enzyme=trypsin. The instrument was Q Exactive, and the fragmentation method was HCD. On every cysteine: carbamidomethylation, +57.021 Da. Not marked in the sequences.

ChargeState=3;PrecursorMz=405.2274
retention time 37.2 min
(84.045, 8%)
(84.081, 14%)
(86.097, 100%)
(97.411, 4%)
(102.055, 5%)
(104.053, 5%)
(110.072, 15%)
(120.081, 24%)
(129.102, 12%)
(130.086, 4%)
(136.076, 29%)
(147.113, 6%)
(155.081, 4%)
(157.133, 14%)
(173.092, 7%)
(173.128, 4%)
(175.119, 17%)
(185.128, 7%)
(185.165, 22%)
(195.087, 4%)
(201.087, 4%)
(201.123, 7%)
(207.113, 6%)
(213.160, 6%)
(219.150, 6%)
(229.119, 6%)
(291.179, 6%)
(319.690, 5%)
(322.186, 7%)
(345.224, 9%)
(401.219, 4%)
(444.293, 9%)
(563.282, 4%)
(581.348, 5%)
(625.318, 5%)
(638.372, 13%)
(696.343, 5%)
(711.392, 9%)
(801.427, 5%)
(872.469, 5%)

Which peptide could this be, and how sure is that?
- LVEAYGHVGIR (confidence 0.99)

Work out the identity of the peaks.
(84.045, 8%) imm. E-H2O
(84.081, 14%) n/a
(86.097, 100%) imm. L/I
(97.411, 4%) n/a
(102.055, 5%) imm. E
(104.053, 5%) n/a
(110.072, 15%) imm. H
(120.081, 24%) n/a
(129.102, 12%) n/a
(130.086, 4%) n/a
(136.076, 29%) imm. Y
(147.113, 6%) n/a
(155.081, 4%) n/a
(157.133, 14%) n/a
(173.092, 7%) internal-EA-CO
(173.128, 4%) n/a
(175.119, 17%) y1+
(185.128, 7%) n/a
(185.165, 22%) a2+
(195.087, 4%) internal-GH
(201.087, 4%) internal-EA
(201.123, 7%) internal-VE-CO
(207.113, 6%) n/a
(213.160, 6%) b2+
(219.150, 6%) n/a
(229.119, 6%) internal-VE
(291.179, 6%) y5++
(319.690, 5%) y6++
(322.186, 7%) n/a
(345.224, 9%) y3+
(401.219, 4%) y7++
(444.293, 9%) y4+
(563.282, 4%) n/a
(581.348, 5%) y5+
(625.318, 5%) n/a
(638.372, 13%) y6+
(696.343, 5%) n/a
(711.392, 9%) n/a
(801.427, 5%) y7+
(872.469, 5%) y8+

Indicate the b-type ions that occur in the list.
b2.